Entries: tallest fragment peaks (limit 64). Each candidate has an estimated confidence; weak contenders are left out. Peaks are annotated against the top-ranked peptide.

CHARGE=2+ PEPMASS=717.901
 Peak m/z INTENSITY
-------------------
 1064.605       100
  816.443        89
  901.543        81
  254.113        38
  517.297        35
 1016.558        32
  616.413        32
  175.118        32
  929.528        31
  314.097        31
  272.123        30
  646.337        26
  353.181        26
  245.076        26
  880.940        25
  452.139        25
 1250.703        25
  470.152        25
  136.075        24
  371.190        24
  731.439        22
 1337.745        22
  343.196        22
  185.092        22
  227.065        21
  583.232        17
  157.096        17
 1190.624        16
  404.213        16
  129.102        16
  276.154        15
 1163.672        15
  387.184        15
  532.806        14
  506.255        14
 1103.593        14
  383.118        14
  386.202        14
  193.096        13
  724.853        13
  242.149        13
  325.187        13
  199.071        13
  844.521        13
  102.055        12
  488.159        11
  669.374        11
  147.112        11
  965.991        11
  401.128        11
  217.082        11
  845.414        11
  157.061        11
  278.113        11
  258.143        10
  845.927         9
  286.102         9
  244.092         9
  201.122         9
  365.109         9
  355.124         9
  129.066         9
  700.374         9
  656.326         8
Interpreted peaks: y_1 175.118; y_5 616.413; y_6 731.439; y_7 844.521; y_8 901.543; y_9 1064.605; y_9^2+ 532.806; y_10 1163.672; y_11 1250.703; y_12 1337.745; y_12^2+ 669.374; b_2 185.092; b_3 272.123; b_4 371.190; b_3-H2O 254.113; b_4-H2O 353.181; a_2 157.096; a_4 343.196; internal-LS 201.122; imm(Y) 136.075
Possible peptides: {"PSSVYGLDLSIKR": "99%"}
Molecular formula: C64H107N17O20
Bond coverage: 9 of 12

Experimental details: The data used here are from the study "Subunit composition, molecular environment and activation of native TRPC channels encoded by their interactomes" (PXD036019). Species in the dataset: Mus musculus and Rattus norvegicus. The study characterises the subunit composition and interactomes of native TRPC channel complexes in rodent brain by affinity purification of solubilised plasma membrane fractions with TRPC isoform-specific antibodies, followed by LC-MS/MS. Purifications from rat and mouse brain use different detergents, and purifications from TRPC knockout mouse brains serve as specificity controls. Proteins were subjected to digestion with trypsin.